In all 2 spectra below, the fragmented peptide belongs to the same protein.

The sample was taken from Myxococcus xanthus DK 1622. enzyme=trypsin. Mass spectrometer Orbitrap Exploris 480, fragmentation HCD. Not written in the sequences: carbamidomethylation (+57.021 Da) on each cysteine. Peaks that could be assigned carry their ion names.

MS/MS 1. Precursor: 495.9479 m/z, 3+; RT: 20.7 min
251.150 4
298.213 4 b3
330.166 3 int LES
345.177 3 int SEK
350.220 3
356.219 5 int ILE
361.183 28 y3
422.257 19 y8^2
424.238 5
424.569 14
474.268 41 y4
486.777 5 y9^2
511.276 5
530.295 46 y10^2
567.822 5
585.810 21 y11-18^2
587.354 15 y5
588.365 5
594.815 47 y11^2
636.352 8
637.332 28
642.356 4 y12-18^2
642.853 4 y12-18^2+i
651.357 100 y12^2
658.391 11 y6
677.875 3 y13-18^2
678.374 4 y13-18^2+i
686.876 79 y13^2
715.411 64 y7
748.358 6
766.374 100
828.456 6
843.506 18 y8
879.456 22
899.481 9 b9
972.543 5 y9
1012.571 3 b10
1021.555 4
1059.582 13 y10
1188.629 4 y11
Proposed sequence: LALESEKGAILEGR (99%)

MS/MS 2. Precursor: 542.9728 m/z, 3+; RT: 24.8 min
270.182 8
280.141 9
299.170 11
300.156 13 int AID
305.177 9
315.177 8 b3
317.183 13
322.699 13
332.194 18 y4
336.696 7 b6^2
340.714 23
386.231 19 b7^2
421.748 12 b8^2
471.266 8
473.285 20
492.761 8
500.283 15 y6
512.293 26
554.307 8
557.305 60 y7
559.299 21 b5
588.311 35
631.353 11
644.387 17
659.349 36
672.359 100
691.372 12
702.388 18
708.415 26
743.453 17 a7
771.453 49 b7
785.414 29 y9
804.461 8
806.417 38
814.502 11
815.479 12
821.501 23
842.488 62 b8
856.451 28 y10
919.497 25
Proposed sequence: SARPFIVAIDGPAGAGK (99%)

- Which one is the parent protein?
  Cytidylate kinase (cmk, Q1D557).

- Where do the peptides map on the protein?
  SARPFIVAIDGPAGAGK (2-18), LALESEKGAILEGR (120-133).

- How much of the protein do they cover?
  13% coverage, from 31 of 230 residues.